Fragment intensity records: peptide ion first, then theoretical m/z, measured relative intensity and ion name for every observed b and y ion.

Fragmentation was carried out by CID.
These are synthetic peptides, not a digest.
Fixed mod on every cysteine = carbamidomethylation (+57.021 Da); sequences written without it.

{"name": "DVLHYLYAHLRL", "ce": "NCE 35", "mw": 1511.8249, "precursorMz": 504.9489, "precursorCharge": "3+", "m_z": [201.147, 215.103, 233.126, 269.677, 288.203, 305.195, 328.187, 371.200, 386.727, 401.287, 443.269, 452.732, 465.246, 488.250, 524.801, 538.346, 556.780, 593.330, 609.383, 613.322, 628.309, 649.872, 691.372, 699.406, 741.393, 772.446, 885.531, 904.456, 975.493, 1048.594], "int": [1.2, 12.8, 1.2, 14.0, 5.8, 7.0, 2.3, 2.3, 11.6, 15.1, 8.1, 8.1, 10.5, 14.0, 26.7, 19.8, 7.0, 100.0, 14.0, 4.7, 3.5, 96.5, 10.5, 1.2, 10.5, 9.3, 7.0, 4.7, 4.7, 7.0], "ann": ["y3^2", "b2", "b4^2", "y4^2", "y2", "y5^2", "b3", "b6^2", "y6^2", "y3", "y7^2", "b7^2", "b4", "b8^2", "y8^2", "y4", "b9^2", "y9^2", "y5", "b10^2", "b5", "y10^2", "b11^2", "y11^2", "b6", "y6", "y7", "b7", "b8", "y8"]}

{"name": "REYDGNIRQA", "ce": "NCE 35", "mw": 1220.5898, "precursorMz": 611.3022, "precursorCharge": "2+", "m_z": [286.151, 374.215, 449.214, 487.299, 502.749, 533.252, 564.241, 566.778, 601.342, 658.363, 735.306, 773.390, 848.390, 936.453, 1065.496], "int": [3.0, 1.0, 4.0, 3.0, 37.0, 1.0, 100.0, 24.0, 6.0, 97.0, 8.0, 3.0, 7.0, 5.0, 5.0], "ann": ["b2", "y3", "b3", "y4", "b8^2", "y9^2", "b4", "b9^2", "y5", "y6", "b6", "y7", "b7", "y8", "y9"]}

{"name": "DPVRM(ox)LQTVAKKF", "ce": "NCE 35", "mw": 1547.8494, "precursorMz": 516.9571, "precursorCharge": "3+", "m_z": [166.086, 234.632, 294.181, 296.694, 312.155, 347.218, 364.692, 411.248, 422.276, 428.721, 468.257, 479.245, 493.313, 528.779, 541.307, 564.298, 592.382, 615.292, 619.358, 628.345, 668.892, 692.392, 693.429, 717.419, 728.376, 821.488, 856.435], "int": [13.0, 2.0, 4.0, 1.0, 1.0, 2.0, 4.0, 3.0, 2.0, 9.0, 6.0, 100.0, 13.0, 3.0, 1.0, 2.0, 7.0, 3.0, 9.0, 3.0, 5.0, 25.0, 19.0, 2.0, 3.0, 2.0, 2.0], "ann": ["y1", "b4^2", "y2", "y5^2", "b3", "y6^2", "b6^2", "y7^2", "y3", "b7^2", "b4", "b8^2", "y4", "b9^2", "y9^2", "b10^2", "y5", "b5", "y10^2", "b11^2", "y11^2", "b12^2", "y6", "y12^2", "b6", "y7", "b7"]}

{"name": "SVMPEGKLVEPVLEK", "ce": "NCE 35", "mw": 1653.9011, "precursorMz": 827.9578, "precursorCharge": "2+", "m_z": [276.155, 318.148, 389.239, 463.781, 527.829, 544.244, 556.340, 584.308, 585.361, 601.265, 620.861, 633.842, 669.387, 714.403, 729.360, 734.908, 754.905, 784.442, 813.472, 842.444, 926.556, 941.512, 1054.651, 1070.555, 1111.672, 1240.715, 1266.676, 1337.767, 1379.760, 1468.808, 1508.803], "int": [2.0, 1.0, 7.0, 7.0, 1.0, 4.0, 8.0, 2.0, 30.0, 1.0, 2.0, 1.0, 100.0, 13.0, 2.0, 38.0, 4.0, 3.0, 18.0, 5.0, 26.0, 7.0, 5.0, 17.0, 14.0, 4.0, 5.0, 27.0, 5.0, 2.0, 4.0], "ann": ["y2", "b3", "y3", "y8^2", "y9^2", "b5", "y10^2", "b11^2", "y5", "b6", "y11^2", "b12^2", "y12^2", "y6", "b7", "y13^2", "b14^2", "y14^2", "y7", "b8", "y8", "b9", "y9", "b10", "y10", "y11", "b12", "y12", "b13", "y13", "b14"]}

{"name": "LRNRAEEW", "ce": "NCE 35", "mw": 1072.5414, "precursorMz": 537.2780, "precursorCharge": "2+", "m_z": [205.097, 270.192, 270.672, 306.190, 334.140, 370.712, 384.235, 435.233, 463.182, 480.736, 611.374, 690.321, 740.416, 804.363, 869.459], "int": [12.0, 17.0, 4.0, 6.0, 3.0, 62.0, 3.0, 100.0, 2.0, 5.0, 2.0, 4.0, 1.0, 18.0, 2.0], "ann": ["y1", "b2", "b4^2", "b5^2", "y2", "b6^2", "b3", "b7^2", "y3", "y7^2", "b5", "y5", "b6", "y6", "b7"]}

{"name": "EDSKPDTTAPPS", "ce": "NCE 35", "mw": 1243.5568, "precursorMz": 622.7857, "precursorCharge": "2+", "m_z": [203.103, 300.155, 371.193, 387.169, 460.204, 472.240, 500.751, 521.738, 557.257, 558.264, 570.264, 573.288, 773.331, 785.368, 874.379, 913.463, 945.416, 1000.495, 1042.469], "int": [14.0, 88.0, 3.0, 2.0, 3.0, 3.0, 2.0, 3.0, 3.0, 2.0, 11.0, 4.0, 2.0, 8.0, 3.0, 2.0, 100.0, 2.0, 3.0], "ann": ["y2", "y3", "y4", "b7^2", "b4", "y5", "y10^2", "b10^2", "b5", "y11^2", "b11^2", "y6", "b7", "y8", "b8", "y9", "b9", "y10", "b10"]}

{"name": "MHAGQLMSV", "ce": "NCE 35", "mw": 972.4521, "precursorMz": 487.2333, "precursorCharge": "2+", "m_z": [199.086, 205.118, 269.107, 336.159, 340.144, 385.178, 397.165, 428.694, 449.243, 525.224, 638.308, 705.360, 769.348, 856.380], "int": [2.0, 46.0, 8.0, 13.0, 7.0, 11.0, 2.0, 48.0, 8.0, 13.0, 28.0, 4.0, 100.0, 20.0], "ann": ["b4^2", "y2", "b2", "y3", "b3", "b7^2", "b4", "b8^2", "y4", "b5", "b6", "y7", "b7", "b8"]}

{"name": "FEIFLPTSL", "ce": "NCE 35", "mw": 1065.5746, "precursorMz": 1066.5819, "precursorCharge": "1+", "m_z": [390.202, 417.234, 530.318, 537.271, 650.355, 677.387, 747.408, 790.471, 848.455, 935.487], "int": [11.0, 71.0, 18.0, 23.0, 54.0, 11.0, 5.0, 7.0, 10.0, 100.0], "ann": ["b3", "y4", "y5", "b4", "b5", "y6", "b6", "y7", "b7", "b8"]}

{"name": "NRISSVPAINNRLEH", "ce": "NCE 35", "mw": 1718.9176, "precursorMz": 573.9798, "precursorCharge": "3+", "m_z": [285.119, 334.677, 377.714, 391.699, 398.203, 413.233, 448.241, 469.775, 471.267, 483.759, 526.796, 532.286, 554.305, 558.299, 581.820, 625.336, 657.368, 661.868, 668.347, 668.852, 718.410, 725.394, 754.421, 782.390, 782.931, 825.458, 895.474, 938.542, 966.512, 1063.564], "int": [2.0, 1.0, 5.0, 2.0, 2.0, 3.0, 10.0, 2.0, 3.0, 2.0, 2.0, 38.0, 3.0, 13.0, 1.0, 4.0, 37.0, 8.0, 7.0, 4.0, 18.0, 5.0, 1.0, 100.0, 82.0, 16.0, 6.0, 2.0, 5.0, 4.0], "ann": ["y2", "y5^2", "b7^2", "y6^2", "y3", "b8^2", "y7^2", "b9^2", "b4", "y8^2", "b10^2", "y9^2", "y4", "b5", "y10^2", "y11^2", "b6", "b12^2", "y5", "y12^2", "b13^2", "y13^2", "b7", "y6", "b14^2", "b8", "y7", "b9", "y8", "y9"]}

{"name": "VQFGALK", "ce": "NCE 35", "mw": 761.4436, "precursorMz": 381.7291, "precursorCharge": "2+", "m_z": [147.113, 194.631, 228.134, 260.197, 268.166, 332.195, 375.203, 388.255, 503.261, 535.324, 616.345, 663.382], "int": [3.0, 4.0, 33.0, 2.0, 1.0, 3.0, 2.0, 5.0, 2.0, 100.0, 2.0, 10.0], "ann": ["y1", "y4^2", "b2", "y2", "y5^2", "y6^2", "b3", "y4", "b5", "y5", "b6", "y6"]}

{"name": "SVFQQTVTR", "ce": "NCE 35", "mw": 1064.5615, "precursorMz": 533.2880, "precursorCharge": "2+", "m_z": [175.119, 187.108, 276.167, 334.176, 366.704, 375.235, 440.238, 462.235, 476.283, 489.772, 590.293, 604.341, 691.341, 732.400, 790.409, 879.468, 891.457], "int": [3.0, 4.0, 21.0, 4.0, 2.0, 6.0, 100.0, 4.0, 14.0, 2.0, 4.0, 21.0, 2.0, 11.0, 3.0, 18.0, 2.0], "ann": ["y1", "b2", "y2", "b3", "y6^2", "y3", "y7^2", "b4", "y4", "y8^2", "b5", "y5", "b6", "y6", "b7", "y7", "b8"]}

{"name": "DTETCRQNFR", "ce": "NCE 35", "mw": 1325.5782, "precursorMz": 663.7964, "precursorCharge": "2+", "m_z": [322.187, 436.230, 440.714, 446.185, 491.238, 555.759, 564.289, 576.741, 606.283, 607.203, 763.304, 1005.405, 1152.474], "int": [1.0, 2.0, 1.0, 1.0, 9.0, 3.0, 5.0, 2.0, 100.0, 5.0, 3.0, 3.0, 4.0], "ann": ["y2", "y3", "y6^2", "b7^2", "y7^2", "y8^2", "y4", "b9^2", "y9^2", "b5", "b6", "b8", "b9"]}

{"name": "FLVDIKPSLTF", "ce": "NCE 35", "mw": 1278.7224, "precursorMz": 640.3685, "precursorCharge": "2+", "m_z": [261.160, 267.134, 360.228, 380.218, 403.245, 407.247, 450.763, 467.250, 475.255, 507.305, 510.292, 557.829, 564.303, 566.834, 588.339, 692.398, 716.434, 805.482, 813.487, 900.519, 920.509, 1013.603, 1019.577, 1114.651, 1132.661], "int": [69.0, 26.0, 27.0, 2.0, 1.0, 1.0, 1.0, 1.0, 47.0, 2.0, 20.0, 65.0, 40.0, 12.0, 87.0, 67.0, 21.0, 36.0, 3.0, 3.0, 76.0, 41.0, 100.0, 23.0, 2.0], "ann": ["b2", "y2", "b3", "y3", "y7^2", "b7^2", "b8^2", "y4", "b4", "b9^2", "y9^2", "b10^2", "y5", "y10^2", "b5", "y6", "b6", "y7", "b7", "b8", "y8", "b9", "y9", "b10", "y10"]}